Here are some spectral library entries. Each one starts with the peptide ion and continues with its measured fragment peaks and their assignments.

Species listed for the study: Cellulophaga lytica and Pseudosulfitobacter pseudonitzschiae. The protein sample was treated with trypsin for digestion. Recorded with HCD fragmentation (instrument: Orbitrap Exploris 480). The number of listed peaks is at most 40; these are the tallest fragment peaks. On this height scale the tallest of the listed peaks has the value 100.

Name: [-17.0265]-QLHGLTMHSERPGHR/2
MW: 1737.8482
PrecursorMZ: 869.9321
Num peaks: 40
129.103 9
175.119 30 y1
246.183 6
264.435 5
419.207 5 b4
449.245 5
466.255 22 y4
615.327 7 b6-H2O
622.361 10 y5
689.354 8 y12++
746.399 9
746.893 24
748.906 11
757.885 6 y13++
782.437 6
791.887 8
796.441 13
805.451 9
839.923 13
847.931 8
848.922 7
851.458 7
851.936 5
852.437 12
855.440 5
860.484 24
860.931 51 precursor-H2O++
861.422 100 precursor-NH3++
975.505 6 y8
1022.652 5
1073.565 8
1117.520 11 b10
1209.630 5
1210.637 8
1211.632 9
1273.630 11 b11
1274.600 5
1312.700 5
1564.728 18 b14
1565.773 6
How sure: firm

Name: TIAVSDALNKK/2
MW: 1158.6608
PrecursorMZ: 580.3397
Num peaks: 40
101.071 5
104.053 3
105.063 3
129.102 11 y1-H2O
136.076 3
143.118 8 internal AV-CO
147.113 7 y1
171.113 3 internal AV
173.092 4
187.144 100 a2
201.088 3
215.139 38 b2
243.145 4 internal NK
246.090 3
275.208 3 y2
286.176 29 b3
385.248 3 b4
388.220 3 y7++
389.252 7 y3
437.752 5 y8++
452.226 8
471.750 3
473.272 21 y9++
502.335 4 y4
529.813 4 y10++
563.296 4
571.337 3 precursor-H2O++
573.372 10 y5
688.401 8 y6
718.395 3
743.446 3
752.427 3
775.431 49 y7
832.446 3
874.500 28 y8
915.496 5
927.525 3 y9-H2O
928.513 6 y9-NH3
945.537 92 y9
960.510 4
How sure: firm